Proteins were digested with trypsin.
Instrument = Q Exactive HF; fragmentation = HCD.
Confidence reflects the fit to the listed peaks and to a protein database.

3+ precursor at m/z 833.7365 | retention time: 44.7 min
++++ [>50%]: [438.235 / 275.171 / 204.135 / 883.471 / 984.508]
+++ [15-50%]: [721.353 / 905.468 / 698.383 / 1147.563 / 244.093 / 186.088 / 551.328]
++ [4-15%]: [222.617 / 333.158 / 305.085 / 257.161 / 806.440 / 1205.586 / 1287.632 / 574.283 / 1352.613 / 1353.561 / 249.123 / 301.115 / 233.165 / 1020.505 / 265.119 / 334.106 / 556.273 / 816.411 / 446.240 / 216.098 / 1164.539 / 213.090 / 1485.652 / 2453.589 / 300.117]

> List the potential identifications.
KQSETFIANEGM[Oxidation]YTGQFIYAGK [0.99]

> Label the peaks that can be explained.
186.088: int AN; 204.135: y2; 216.098: int QS; 244.093: int NE; 249.123: int TF; 257.161: b2; 265.119: int YT; 275.171: y3; 301.115: int NEG; 333.158: int GQF; 334.106: int EGM[Oxidation]; 438.235: y4; 446.240: int FIAN; 551.328: y5; 556.273: b5-18; 574.283: b5; 698.383: y6; 721.353: b6; 816.411: b7-18; 883.471: y8; 905.468: b8; 984.508: y9; 1147.563: y10; 1205.586: b11; 1287.632: y12-64; 1352.613: b12

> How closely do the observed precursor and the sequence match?
The calculated m/z comes out at 833.7335, for an error of +3.6 ppm.

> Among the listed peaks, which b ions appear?
b2, b5, b6, b8, b11 and b12.